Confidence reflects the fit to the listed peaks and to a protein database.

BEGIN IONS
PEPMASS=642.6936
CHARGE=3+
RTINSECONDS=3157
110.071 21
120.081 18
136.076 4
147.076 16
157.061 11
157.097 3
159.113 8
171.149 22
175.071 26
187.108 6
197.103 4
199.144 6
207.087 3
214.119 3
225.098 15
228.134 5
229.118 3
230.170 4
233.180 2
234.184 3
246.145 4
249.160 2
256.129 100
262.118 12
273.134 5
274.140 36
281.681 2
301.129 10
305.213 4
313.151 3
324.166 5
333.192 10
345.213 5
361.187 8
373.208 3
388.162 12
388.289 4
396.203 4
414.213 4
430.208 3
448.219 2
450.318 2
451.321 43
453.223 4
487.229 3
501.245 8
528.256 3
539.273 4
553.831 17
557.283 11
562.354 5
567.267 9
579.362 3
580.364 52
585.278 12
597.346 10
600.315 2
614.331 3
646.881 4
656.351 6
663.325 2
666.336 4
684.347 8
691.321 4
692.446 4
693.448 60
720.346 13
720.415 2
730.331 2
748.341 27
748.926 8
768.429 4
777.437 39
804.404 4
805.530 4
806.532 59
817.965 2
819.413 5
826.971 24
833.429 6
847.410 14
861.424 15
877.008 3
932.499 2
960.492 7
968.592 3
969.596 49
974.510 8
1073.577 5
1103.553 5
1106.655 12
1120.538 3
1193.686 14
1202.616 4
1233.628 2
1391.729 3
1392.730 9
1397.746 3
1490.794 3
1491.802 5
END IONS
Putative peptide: SSVVGGFVSHYLLEK(tmtpro) [firm, 99%]
Modified residues: a TMTpro tag on K15; Error: +0.3 ppm; Protein: Unconventional myosin-VI (Myo6, Q64331); Protein positions: 218-232; Species: Mus musculus; Precursor neutral mass: 1925.059 Da; Order taken from the database: none
Marked peaks:
ion	m/z
imm H	110.07
imm F	120.08
imm Y	136.08
a2	147.08
b2-H2O	157.06
int(VG)	157.10
int(SV-CO)	159.11
int(VV-CO)	171.15
b2	175.07
int(SV)	187.11
int(SH-CO)	197.10
int(VV)	199.14
int(SH-H2O)	207.09
int(VGG)	214.12
int(SH)	225.10
a3	246.15
b3-H2O	256.13
int(GGF)	262.12
int(HY-CO)	273.13
b3	274.14
y2-H2O++	281.68
int(HY)	301.13
intact tag	305.21
int(VSH)	324.17
a4	345.21
int(VGGF)	361.19
b4	373.21
int(SHY)	388.16
int(HYL)	414.21
y1	451.32
int(VSHY)	487.23
int(SHYL)	501.25
y6++	553.83
y2-H2O	562.35
y2	580.36
y7++	597.35
y8++	646.88
y3	693.45
y9++	720.42
y10++	748.93
y11-H2O++	768.43
y11++	777.44
y4	806.53
y12-H2O++	817.97
y12++	826.97
y5	969.60
y6	1106.66
b11	1120.54
y7	1193.69
b12	1233.63

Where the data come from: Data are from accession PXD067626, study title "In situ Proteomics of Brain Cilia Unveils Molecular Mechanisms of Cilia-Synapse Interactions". Organism of origin: Mus musculus. Sample conditions: extract: streptavidin-enriched biotinylated proteins; fraction: fraction 6. enzyme=trypsin. Ions fragmented via HCD.